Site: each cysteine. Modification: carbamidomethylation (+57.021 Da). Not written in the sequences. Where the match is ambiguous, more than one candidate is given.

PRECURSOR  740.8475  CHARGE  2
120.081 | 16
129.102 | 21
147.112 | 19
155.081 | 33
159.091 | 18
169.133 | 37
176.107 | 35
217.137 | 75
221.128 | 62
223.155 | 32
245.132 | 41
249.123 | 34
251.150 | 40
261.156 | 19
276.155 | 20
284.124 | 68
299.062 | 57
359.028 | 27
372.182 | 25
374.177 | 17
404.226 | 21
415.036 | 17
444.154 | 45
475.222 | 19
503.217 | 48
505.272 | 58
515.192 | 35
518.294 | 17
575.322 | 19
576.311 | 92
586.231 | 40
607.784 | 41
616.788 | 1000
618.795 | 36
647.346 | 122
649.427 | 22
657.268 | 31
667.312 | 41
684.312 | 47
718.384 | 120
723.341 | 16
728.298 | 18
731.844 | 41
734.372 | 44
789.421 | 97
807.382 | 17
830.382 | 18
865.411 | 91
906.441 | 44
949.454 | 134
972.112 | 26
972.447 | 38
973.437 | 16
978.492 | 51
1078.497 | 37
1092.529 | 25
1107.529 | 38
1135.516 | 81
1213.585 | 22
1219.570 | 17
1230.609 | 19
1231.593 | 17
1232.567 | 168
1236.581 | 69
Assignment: LMEEIMSEKENK [very likely]
Mods: none | Theoretical neutral mass: 1479.6949 Da | Matched intensity: 19% | Cleavages seen: 9 of 11 | Precursor neutral mass: 1479.680 Da
Annotated peaks: 147.11 y1 +K, 261.16 y2 +N, 518.29 y4 +KE, 734.37 y6 +SE, 865.41 y7 +M, 978.49 y8 +I, 1107.53 y9 +E, 1236.58 y10 +E, 618.80 y10 2+, 684.31 y11 2+ +M, 245.13 b2 +LM, 374.18 b3 +E, 503.22 b4 +E, 129.10 y1-H2O, 217.14 a2, 475.22 a4, 731.84 p-H2O 2+

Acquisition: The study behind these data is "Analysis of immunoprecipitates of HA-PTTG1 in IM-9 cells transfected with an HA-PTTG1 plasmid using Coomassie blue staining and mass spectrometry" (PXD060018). The sample comes from Homo sapiens. Sample details: strain: IM-9; material: cells; genotype: overexpression of HA-PTTG1; treatment: anti-HA immunoprecipitation (bait HA-PTTG1); extract: anti-HA agarose immunoprecipitate, SDS-PAGE gel bands. The sample was digested using trypsin. For these measurements the instrument was LTQ Orbitrap and fragmentation was done by HCD.